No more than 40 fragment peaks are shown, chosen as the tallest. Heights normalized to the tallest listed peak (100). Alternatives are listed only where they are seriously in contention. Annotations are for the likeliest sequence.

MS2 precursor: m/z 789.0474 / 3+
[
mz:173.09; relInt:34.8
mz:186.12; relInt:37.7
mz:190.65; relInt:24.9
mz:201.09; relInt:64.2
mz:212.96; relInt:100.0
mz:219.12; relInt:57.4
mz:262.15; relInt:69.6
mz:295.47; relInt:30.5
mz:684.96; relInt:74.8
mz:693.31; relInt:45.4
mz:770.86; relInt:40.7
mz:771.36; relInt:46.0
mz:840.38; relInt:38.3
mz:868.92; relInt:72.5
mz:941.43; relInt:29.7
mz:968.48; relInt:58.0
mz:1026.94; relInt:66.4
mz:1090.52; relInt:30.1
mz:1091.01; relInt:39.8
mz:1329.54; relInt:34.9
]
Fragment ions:
y2	262.15
y6	693.31
y7	840.38
y8	941.43
y13^2	770.86
y15^2	868.92
y18^2	968.48
y20^2	1090.52
b2	186.12
y13^2 M+1	771.36
Assignment: GKEDAGAPVIKDENTFTSQDSR
How sure: 90%
Elemental formula: C98H157N29O39
Theoretical neutral mass: 2364.1193 Da
Intensity explained: 47%
Source protein: DIS3-like exonuclease 2 (DIS3L2, E1B7R0)
Protein positions: 201-222
Taxon: Bos taurus
Order taken from the database: G1-K2, E3-D4, A5-A7, P8-V9, I10-N14, T17-D20, S21-R22

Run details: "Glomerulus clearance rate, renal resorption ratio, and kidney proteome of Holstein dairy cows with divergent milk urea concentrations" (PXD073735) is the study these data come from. Sample organism: Bos taurus. Sample details: strain: German Holstein; material: kidney cortex and medulla; medium: total mixed ration, 15% crude protein. Protein digestion was performed with trypsin. Measured on Q Exactive HF.